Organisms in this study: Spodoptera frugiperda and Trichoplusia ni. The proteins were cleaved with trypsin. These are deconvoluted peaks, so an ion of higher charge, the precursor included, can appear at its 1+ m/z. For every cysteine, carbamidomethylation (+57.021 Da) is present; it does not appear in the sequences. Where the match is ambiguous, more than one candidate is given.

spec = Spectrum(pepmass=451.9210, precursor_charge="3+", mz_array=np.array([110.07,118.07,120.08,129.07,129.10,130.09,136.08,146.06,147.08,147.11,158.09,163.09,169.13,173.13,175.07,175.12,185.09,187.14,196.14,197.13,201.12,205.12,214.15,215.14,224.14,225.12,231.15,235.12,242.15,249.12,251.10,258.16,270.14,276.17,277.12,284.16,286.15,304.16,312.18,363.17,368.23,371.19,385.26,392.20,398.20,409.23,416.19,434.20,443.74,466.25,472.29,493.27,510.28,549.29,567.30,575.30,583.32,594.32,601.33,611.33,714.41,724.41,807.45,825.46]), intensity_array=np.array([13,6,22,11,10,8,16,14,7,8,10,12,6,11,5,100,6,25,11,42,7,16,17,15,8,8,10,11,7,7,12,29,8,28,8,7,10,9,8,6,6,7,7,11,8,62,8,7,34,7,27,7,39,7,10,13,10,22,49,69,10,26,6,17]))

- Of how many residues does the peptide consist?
  Residue count: 12.

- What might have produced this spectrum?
  QLSSLTLTTPHR
Assignment confidence: 99%

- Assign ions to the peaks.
  175.12 y1+; 409.23 y3+; 205.12 y3++; 510.28 y4+; 611.33 y5+; 724.41 y6+; 825.46 y7+; 242.15 b2+; 158.09 y1-NH3+; 392.20 y3-NH3+; 807.45 y7-H2O+; 224.14 b2-H2O+; 225.12 b2-NH3+; 398.20 b4-H2O+; 214.15 a2+; 147.08 internal SS-CO; 173.13 internal LS-CO; 175.07 internal SS; 187.14 internal LT-CO; 197.13 internal LT-H2O; 201.12 internal LS; 215.14 internal LT; 235.12 internal PH; 110.07 immonium H

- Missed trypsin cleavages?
  Missed sites: 0.

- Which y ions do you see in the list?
  y1, y3, y4, y5, y6 and y7.